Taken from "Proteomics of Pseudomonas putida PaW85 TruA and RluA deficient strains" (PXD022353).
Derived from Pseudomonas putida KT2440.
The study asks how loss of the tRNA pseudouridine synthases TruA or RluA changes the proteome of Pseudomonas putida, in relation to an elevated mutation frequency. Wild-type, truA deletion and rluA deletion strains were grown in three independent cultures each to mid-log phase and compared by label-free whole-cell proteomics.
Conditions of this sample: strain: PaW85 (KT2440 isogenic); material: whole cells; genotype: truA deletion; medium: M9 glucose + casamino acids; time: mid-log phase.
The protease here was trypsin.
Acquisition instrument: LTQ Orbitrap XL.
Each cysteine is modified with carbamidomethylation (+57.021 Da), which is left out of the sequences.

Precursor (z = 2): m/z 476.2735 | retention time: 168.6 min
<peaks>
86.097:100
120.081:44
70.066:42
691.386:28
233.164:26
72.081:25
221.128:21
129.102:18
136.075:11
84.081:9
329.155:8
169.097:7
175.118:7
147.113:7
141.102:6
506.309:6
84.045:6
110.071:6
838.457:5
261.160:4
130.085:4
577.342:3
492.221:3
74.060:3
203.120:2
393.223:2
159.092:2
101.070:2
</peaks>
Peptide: LFNALFAR
How sure: 99%
Modified residues: none
Calculated mass: 950.5338 Da
Error: -1.4 ppm
Explained intensity: 56%
Bond coverage: 6 of 7
Protein's organism: Pseudomonas putida
Precursor neutral mass: 950.532 Da
Order not shown by the fragments: F6-A7
Assignments:
ion	m/z
imm L/I	86.097
imm F	120.081
y1	175.118
a2	233.164
b2	261.160
y3	393.223
y4	506.309
y5	577.342
y6	691.386
y7	838.457